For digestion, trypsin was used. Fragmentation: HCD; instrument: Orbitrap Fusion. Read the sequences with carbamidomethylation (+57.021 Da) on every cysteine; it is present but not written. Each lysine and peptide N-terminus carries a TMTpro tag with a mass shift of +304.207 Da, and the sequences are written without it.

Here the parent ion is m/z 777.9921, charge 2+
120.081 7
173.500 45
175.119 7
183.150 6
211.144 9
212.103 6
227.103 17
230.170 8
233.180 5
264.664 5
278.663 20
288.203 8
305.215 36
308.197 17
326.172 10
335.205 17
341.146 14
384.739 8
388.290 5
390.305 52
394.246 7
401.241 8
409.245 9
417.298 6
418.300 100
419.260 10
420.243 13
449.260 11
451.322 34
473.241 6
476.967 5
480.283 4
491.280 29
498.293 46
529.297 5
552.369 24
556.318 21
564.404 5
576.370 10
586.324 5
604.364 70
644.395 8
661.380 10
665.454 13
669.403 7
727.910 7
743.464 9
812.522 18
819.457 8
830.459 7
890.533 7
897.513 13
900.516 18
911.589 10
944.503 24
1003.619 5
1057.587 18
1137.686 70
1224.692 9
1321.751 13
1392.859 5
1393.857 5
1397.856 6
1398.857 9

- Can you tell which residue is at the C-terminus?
  K, lysine.

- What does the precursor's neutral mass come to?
  From (m/z − 1.00728) × 2 we get 1553.970 Da.

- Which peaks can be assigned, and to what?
  451.322 = y_1 +K | 552.369 = y_2 +T | 665.454 = y_3 +L | 812.522 = y_4 +F | 911.589 = y_5 +V | 1137.686 = y_7 +PE | 418.300 = b_1 +I | 644.395 = b_3 +PE | 743.464 = b_4 +V | 890.533 = b_5 +F | 1003.619 = b_6 +L | 390.305 = a_1 | 326.172 = internal PEV | 473.241 = internal PEVF | 586.324 = internal PEVFL | 120.081 = imm(F) | 305.215 = intact tag

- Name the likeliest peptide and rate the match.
  IPEVFLTK, very high

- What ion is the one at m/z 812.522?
  You are looking at y_4 at m/z 812.522, which corresponds to the last 4 residues (FLTK), charge 1+.

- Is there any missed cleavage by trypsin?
  Missed sites: 0.

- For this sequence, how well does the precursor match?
  m/z (calc) = 777.9912; error = +1.2 ppm.

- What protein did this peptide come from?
  Vitamin D-binding protein (GC, Q3MHN5, Bos taurus), residues 355 to 362.